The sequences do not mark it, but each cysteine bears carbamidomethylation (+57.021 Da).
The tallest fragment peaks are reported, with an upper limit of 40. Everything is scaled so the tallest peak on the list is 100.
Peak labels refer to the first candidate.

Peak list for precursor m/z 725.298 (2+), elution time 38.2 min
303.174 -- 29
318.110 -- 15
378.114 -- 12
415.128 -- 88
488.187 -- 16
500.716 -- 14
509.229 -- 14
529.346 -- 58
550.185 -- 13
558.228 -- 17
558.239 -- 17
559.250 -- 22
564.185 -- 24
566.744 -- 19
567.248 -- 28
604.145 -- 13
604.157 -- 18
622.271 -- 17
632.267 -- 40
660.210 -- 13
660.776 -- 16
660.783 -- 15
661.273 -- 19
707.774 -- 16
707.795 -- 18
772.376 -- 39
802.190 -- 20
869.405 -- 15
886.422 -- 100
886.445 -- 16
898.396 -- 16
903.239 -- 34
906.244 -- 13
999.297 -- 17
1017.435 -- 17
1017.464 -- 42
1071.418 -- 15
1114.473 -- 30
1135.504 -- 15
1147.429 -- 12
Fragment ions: {"303.174": "y2", "529.346": "y4", "772.376": "y5", "886.422": "y6", "1017.464": "y7", "509.229": "y7^2+", "566.744": "y8^2+", "632.267": "y9^2+", "660.776": "y10^2+", "318.110": "b3", "564.185": "b5", "1147.429": "b9", "869.405": "y6-NH3", "500.716": "y7-NH3^2+", "1114.473": "y8-H2O", "558.228": "y8-NH3^2+", "415.128": "b4-H2O", "660.210": "b6-H2O", "903.239": "b7-H2O", "378.114": "internal MDM", "604.145": "internal DMNY(+79.97)", "661.273": "y10^2+ 13C"}
Best match: EGMDMNY(+79.97)IIQR, confident, 99%
Elemental formula: C57H93N16O22PS2; Matched intensity: 68%; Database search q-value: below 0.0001; Source protein: SAP30-binding protein (SAP30BP, Q9UHR5); Position in protein: 145-155; Organism: Homo sapiens; Residues whose order the peaks leave open: Q10-R11

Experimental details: The sample was prepared from Homo sapiens. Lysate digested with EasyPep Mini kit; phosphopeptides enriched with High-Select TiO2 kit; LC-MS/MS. Sample details: strain: HEK293T; material: cell lysate; extract: TiO2 phosphopeptide enrichment. Digest: trypsin.